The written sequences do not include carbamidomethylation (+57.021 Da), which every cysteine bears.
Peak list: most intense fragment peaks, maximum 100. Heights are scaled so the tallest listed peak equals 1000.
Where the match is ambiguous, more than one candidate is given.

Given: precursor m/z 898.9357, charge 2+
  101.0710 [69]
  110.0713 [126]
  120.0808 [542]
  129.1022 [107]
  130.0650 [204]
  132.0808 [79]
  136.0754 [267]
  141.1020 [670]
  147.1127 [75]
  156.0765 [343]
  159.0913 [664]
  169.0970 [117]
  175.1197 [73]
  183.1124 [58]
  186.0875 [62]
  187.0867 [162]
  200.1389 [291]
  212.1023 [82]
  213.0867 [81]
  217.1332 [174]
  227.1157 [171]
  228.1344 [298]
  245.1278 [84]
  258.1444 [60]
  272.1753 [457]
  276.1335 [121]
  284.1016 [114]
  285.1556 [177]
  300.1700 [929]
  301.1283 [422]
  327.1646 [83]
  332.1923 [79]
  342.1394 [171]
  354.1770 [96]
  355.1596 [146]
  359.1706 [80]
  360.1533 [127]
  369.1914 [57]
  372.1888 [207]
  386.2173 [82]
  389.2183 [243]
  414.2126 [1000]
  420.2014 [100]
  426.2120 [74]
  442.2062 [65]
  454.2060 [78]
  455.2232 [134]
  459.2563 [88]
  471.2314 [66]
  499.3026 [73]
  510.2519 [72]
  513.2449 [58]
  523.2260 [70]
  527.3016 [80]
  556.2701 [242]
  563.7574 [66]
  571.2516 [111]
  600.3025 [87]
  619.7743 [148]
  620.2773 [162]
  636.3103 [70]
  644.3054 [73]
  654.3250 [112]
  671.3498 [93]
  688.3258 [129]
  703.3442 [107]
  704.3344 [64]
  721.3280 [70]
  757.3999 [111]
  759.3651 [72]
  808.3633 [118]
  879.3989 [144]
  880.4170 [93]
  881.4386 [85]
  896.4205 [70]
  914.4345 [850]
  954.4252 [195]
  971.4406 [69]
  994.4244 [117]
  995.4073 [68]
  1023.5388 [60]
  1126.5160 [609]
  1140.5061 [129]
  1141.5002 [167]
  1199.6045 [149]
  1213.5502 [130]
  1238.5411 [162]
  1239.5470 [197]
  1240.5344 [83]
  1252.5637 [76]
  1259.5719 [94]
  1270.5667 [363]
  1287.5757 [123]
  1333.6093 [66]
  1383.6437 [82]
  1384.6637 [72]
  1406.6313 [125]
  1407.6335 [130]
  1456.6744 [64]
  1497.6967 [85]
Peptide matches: {"IWNLGSPDPNFTLDAH": "near certain, 99%"}
Mods: none
Elemental formula: C82H117N21O25
Calculated mass: 1795.8529 Da
Precursor error: +2.2 ppm
Intensity explained: 57%
Cleavages seen: 12 of 15
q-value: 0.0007
Order not shown by the fragments: I1-W2, P7-D8, P9-N10
Fragment assignments:
| m/z | ion |
|---|---|
| 414.21 | b3 |
| 300.17 | b2 |
| 914.43 | y8 |
| 159.09 | imm. W |
| 1126.52 | y10 |
| 120.08 | imm. F |
| 272.18 | a2 |
| 301.13 | int. WN |
| 1270.57 | y12 |
| 156.08 | y1 |
| 228.13 | int. NL |
| 200.14 | int. NL-CO |
| 556.27 | y5 |
| 372.19 | int. NLGS |
| 285.16 | int. NLG |
| 227.12 | y2 |
| 342.14 | y3 |
| 455.22 | y4 |
| 1213.55 | y11 |
| 688.33 | int. PNFTLD |
| 110.07 | imm. H |
| 654.33 | b6-NH3 |
| 571.25 | int. PDPNF |
| 703.34 | y6 |
| 671.35 | b6 |
| 1497.70 | y14 |
| 386.22 | a3 |
| 212.10 | int. PN |
| 1383.64 | y13 |
| 213.09 | int. PD |
| 359.17 | int. PNF |
| 527.30 | b4 |
| 1252.56 | y12-H2O |
| 499.30 | a4 |
| 896.42 | y8-H2O |
| 563.76 | y10²⁺ |
| 471.23 | int. WNLG |
| 258.14 | int. LGS |

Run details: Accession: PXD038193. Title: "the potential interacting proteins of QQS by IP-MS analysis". The biological source of the sample is Arabidopsis thaliana. The study looks for proteins that interact with QQS in Arabidopsis anthers at flower stages 12-15. Anthers from plants overexpressing tagged QQS (35S:QQS-Flag or 35S:QQS-GFP) and from wild type were immunoprecipitated with anti-FLAG or anti-GFP and analysed by MS. Wild type serves as the background control for each tag. The sample: material: anthers; time: flower stage 12-15; genotype: QQS overexpression (35S:QQS-Flag); extract: anti-FLAG immunoprecipitation. The digest was prepared with trypsin. Mass spectrometer LTQ, fragmentation HCD.